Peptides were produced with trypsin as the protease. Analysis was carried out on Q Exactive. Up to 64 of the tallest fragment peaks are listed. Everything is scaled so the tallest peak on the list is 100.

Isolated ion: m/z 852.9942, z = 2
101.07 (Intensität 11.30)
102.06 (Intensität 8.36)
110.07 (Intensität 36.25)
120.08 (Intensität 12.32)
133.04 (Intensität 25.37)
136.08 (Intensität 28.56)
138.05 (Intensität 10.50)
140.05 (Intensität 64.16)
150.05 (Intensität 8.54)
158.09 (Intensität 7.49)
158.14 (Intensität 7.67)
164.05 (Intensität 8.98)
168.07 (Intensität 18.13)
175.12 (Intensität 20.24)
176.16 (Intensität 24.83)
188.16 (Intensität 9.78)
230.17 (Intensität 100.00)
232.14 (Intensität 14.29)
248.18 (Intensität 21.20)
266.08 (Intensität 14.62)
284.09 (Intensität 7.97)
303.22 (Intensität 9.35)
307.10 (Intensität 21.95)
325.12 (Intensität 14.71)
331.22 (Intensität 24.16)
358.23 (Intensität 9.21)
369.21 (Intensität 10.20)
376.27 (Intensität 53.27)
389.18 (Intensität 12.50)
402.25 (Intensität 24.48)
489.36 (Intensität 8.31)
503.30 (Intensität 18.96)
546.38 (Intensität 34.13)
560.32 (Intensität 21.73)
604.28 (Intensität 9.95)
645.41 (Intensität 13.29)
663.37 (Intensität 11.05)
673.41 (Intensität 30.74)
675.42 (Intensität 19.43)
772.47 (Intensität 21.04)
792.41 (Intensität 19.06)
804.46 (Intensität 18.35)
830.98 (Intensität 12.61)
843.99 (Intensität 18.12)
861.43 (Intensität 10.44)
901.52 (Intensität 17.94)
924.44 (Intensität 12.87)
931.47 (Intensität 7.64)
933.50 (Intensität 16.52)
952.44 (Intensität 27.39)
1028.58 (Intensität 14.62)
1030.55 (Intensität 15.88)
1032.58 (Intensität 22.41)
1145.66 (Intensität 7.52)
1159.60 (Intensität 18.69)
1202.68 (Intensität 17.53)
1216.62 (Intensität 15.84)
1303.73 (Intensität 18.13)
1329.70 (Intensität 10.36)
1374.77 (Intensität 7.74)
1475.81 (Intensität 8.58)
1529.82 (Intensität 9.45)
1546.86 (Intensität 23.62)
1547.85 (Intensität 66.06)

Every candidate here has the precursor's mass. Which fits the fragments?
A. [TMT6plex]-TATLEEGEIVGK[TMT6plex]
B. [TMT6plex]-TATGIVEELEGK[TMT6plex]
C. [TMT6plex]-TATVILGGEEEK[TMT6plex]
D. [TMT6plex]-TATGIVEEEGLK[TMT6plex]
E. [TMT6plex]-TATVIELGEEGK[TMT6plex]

Option D, [TMT6plex]-TATGIVEEEGLK[TMT6plex].

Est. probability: 99%
Fragment assignments: immonium E at 102.06, whole tag at 230.17, a(1) at 303.22, b(1) at 331.22, y(1) at 376.27, b(2) at 402.25, y(2) at 489.36, b(3) at 503.30, y(3) at 546.38, b(4) at 560.32, a(5) at 645.41, b(5) at 673.41, y(4) at 675.42, b(6) at 772.47, y(5) at 804.46, p-H2O^2+ at 843.99, b(7) at 901.52, y(6) at 933.50, b(8) at 1030.55, y(7) at 1032.58, y(8) at 1145.66, b(9) at 1159.60, y(9) at 1202.68, b(10) at 1216.62, y(10) at 1303.73, b(11) at 1329.70, y(11) at 1374.77